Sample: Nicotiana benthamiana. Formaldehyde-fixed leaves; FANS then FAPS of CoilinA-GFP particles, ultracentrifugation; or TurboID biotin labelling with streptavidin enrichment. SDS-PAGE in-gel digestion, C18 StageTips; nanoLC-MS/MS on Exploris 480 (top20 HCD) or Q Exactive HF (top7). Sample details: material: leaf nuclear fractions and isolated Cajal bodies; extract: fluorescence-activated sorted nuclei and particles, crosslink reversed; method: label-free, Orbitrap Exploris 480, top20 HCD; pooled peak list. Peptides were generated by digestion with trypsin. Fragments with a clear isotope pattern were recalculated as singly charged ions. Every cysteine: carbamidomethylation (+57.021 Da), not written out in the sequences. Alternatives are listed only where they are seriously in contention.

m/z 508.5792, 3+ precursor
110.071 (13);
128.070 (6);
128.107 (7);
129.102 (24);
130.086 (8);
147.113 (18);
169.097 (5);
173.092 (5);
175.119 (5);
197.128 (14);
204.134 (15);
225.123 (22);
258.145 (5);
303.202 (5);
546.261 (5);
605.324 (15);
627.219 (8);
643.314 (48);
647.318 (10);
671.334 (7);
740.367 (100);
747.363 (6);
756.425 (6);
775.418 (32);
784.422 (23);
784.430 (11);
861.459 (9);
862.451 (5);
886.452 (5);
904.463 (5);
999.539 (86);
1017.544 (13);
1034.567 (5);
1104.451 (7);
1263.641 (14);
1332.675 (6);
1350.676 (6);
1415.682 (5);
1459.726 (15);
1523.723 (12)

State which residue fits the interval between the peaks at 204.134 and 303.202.
The peaks are 99.068 apart, matching valine (V) with residue mass 99.068.

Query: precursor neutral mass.
Take the m/z, subtract 1.00728, multiply what remains by 3, and you get 1522.716 Da.

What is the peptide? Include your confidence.
[+26.0157]-M[+15.9949]SGGDHIHSGTVVGK [strong, 85%]

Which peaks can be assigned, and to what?
ion	m/z
imm H	110.071
y1-H2O	129.102
y1-NH3	130.086
y1	147.113
y2	204.134
int. GTV	258.145
y3	303.202
b6	627.219
y8	784.430
y10-NH3	1017.544
y10	1034.567
b11-H2O	1104.451
y13	1263.641
y14-H2O	1332.675
y14	1350.676
prec	1523.723

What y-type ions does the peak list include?
y1, y2, y3, y8, y10, y13 and y14.

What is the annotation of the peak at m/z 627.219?
The ion at m/z 627.219 is b6, corresponding to the first 6 residues (MSGGDH), charge 1+.

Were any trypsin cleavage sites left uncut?
No missed cleavages.

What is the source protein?
Ribulose bisphosphate carboxylase large chain (rbcL, Q3C1J4, Nicotiana sylvestris), residues 320 to 334; the same sequence is also encoded elsewhere (other genes: 1).